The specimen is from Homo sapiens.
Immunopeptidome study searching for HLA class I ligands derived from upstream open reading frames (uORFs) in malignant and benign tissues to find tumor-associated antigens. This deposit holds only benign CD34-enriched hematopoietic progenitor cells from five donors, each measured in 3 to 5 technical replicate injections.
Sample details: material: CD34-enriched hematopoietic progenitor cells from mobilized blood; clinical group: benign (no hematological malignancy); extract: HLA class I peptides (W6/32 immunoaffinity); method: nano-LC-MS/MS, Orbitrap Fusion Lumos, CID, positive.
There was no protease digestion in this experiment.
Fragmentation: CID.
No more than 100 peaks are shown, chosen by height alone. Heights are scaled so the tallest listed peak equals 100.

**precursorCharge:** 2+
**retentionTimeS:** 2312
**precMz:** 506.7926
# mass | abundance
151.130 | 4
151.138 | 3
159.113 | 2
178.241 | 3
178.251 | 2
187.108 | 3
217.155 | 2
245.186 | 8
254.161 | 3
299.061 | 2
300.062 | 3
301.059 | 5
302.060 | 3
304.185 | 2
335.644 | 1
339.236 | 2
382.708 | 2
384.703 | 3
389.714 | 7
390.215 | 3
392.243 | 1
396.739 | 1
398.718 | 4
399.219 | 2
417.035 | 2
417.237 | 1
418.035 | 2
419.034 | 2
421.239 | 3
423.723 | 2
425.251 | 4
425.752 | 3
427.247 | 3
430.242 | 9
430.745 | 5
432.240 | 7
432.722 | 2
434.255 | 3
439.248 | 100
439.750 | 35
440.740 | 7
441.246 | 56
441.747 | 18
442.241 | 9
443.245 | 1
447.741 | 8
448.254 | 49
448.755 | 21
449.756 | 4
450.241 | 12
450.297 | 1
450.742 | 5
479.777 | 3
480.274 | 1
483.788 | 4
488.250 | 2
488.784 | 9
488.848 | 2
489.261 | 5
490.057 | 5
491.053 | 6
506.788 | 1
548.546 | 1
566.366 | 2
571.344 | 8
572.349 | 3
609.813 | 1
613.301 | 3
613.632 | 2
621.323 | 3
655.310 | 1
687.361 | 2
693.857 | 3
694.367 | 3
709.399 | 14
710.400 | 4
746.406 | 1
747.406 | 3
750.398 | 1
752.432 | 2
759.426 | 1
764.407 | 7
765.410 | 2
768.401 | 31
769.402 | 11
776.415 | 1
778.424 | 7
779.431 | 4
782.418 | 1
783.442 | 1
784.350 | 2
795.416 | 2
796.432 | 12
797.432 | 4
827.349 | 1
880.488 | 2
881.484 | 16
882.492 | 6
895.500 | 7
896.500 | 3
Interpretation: RPSTPGLSVV
How sure: 0.99
Runners-up: none
Modifications: none
Formula: C44H77N13O14
Share of listed intensity explained: 47%
Bond coverage: 5 of 9
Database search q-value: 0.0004
Protein match: GTPase-activating protein and VPS9 domain-containing protein 1 (GAPVD1, Q14C86)
Residues: 759-768
Order taken from the database: R1-P2, S3-T4, P5-L7
Annotated peaks: 217.155 y2+; 304.185 y3+; 571.344 y6+; 759.426 y8+; 254.161 b2+; 442.241 b4+; 709.399 b7+; 796.432 b8+; 398.718 b8++; 895.500 b9+; 448.254 b9++; 778.424 b8-H2O+; 389.714 b8-H2O++; 439.248 b9-H2O++; 159.113 internal SV-CO; 187.108 internal SV; 390.215 b8-H2O++ isotope; 399.219 b8++ isotope; 439.750 b9-H2O++ isotope; 443.245 b4+ isotope; 448.755 b9++ isotope; 572.349 y6+ isotope; 710.400 b7+ isotope; 779.431 b8-H2O+ isotope; 797.432 b8+ isotope; 896.500 b9+ isotope